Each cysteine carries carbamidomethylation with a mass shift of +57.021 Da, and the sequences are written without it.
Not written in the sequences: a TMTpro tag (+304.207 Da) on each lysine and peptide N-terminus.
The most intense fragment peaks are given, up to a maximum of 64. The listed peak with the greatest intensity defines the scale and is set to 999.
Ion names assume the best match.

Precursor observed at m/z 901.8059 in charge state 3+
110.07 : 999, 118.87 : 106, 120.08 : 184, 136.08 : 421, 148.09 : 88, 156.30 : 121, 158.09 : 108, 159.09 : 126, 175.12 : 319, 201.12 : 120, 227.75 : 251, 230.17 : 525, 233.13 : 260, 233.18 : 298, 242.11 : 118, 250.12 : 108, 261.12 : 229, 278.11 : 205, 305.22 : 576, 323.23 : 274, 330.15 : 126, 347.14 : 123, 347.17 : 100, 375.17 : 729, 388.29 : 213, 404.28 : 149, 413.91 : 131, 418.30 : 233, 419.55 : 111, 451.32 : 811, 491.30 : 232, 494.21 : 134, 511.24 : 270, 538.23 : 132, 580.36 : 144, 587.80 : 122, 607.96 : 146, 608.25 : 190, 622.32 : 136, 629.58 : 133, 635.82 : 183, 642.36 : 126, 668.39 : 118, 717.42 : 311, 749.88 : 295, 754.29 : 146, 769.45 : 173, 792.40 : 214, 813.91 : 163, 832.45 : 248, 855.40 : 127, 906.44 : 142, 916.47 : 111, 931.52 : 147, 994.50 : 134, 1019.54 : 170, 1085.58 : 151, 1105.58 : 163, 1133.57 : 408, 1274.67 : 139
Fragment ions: 451.32 y1 +K, 580.36 y2 +E, 717.42 y3 +H, 832.45 y4 +D, 931.52 y5 +V, 491.30 b1 +W, 792.40 b3 +WD, 906.44 b4 +N, 1019.54 b5 +L, 1133.57 b6 +N, 635.82 b7(2+) +H, 1105.58 a6, 110.07 Imm-H, 120.08 Imm-F, 159.09 Imm-W, 305.22 whole tag
Best match: WWDNLNHLNQFVDHEK
Match confidence: 99%
Molecular formula: C112[13C]14H181N29[15N]4O33; Theoretical neutral mass: 2702.3851 Da; Explained intensity: 38%; Bonds covered: 11 of 15; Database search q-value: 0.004; Protein: Isopentenyl-diphosphate Delta-isomerase 1 (IDI1, Q13907); Residues: 208-223; Species: Homo sapiens

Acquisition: In terms of species, the sample is from Homo sapiens. Experimental condition: material: cells. The digest was prepared with trypsin. Dissociation method: HCD.